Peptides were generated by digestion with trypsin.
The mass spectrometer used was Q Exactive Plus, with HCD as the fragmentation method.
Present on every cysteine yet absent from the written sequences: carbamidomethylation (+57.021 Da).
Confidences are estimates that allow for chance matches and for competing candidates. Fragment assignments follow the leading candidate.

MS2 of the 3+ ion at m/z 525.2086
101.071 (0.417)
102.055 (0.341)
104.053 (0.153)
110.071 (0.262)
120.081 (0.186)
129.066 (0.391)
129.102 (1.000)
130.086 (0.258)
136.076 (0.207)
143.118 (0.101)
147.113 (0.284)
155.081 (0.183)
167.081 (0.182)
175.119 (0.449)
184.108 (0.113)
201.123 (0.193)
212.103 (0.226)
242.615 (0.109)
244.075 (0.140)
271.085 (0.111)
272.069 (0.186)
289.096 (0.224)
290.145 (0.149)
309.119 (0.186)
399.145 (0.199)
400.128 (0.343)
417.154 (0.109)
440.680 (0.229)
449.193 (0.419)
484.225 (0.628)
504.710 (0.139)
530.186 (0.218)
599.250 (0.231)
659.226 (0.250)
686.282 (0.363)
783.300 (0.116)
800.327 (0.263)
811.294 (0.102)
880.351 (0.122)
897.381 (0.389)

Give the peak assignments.
175.119 [y1], 290.145 [y2], 484.225 [y4], 242.615 [y4^2], 599.250 [y5], 686.282 [y6], 800.327 [y7], 897.381 [y8], 449.193 [y8^2], 289.096 [b2], 417.154 [b3], 783.300 [y7-NH3], 880.351 [y8-NH3], 440.680 [y8-NH3^2], 504.710 [y9-H2O^2], 271.085 [b2-H2O], 272.069 [b2-NH3], 399.145 [b3-H2O], 400.128 [b3-NH3], 530.186 [b4-H2O], 659.226 [b5-H2O], 101.071 [a1], 184.108 [int. PN-CO], 212.103 [int. PN], 102.055 [immonium E], 104.053 [immonium M], 110.071 [immonium H]

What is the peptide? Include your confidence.
QCQMEPNSDGHDR
Reliability: near certain

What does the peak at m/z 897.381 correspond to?
Assignment for m/z 897.381: y8, i.e. the last 8 residues (PNSDGHDR), charge 1+.